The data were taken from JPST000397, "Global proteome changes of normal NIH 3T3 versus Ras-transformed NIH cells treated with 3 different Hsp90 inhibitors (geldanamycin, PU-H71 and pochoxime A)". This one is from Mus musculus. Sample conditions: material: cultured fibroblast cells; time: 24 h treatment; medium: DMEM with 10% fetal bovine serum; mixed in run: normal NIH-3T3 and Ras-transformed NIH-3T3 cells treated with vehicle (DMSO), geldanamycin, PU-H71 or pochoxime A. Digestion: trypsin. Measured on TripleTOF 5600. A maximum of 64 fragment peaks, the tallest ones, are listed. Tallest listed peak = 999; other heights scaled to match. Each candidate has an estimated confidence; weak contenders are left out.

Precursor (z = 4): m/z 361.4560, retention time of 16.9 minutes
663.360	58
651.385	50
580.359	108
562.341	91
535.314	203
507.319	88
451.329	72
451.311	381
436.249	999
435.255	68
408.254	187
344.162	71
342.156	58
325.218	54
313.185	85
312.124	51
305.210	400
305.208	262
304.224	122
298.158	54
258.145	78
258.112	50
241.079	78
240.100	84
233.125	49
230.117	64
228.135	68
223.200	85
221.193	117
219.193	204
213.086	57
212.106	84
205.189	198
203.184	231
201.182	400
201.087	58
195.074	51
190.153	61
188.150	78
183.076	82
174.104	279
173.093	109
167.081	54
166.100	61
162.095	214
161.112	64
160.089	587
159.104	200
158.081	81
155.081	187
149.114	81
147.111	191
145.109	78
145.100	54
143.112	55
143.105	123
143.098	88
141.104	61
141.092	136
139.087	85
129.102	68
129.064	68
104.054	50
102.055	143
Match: (+304.21)-MVQEAEK(+304.21) (0.98)
Modifications: an iTRAQ 8-plex tag on the N-terminus and an iTRAQ 8-plex tag on K7
Theoretical neutral mass: 1441.8060 Da
Intensity explained: 30%
Cleavages seen: 6 of 6
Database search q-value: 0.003
Protein match: Heat shock cognate 71 kDa protein (Hspa8, P63017)
Position in protein: 518-524
Organism: Mus musculus
Identified fragments: Imm-E (102.055); Imm-M (104.054); whole tag (305.208); a1 (408.254); b1 (436.249); y1 (451.311); a2 (507.319); b2 (535.314); y2-H2O (562.341); y2 (580.359); y3 (651.385); b3 (663.360)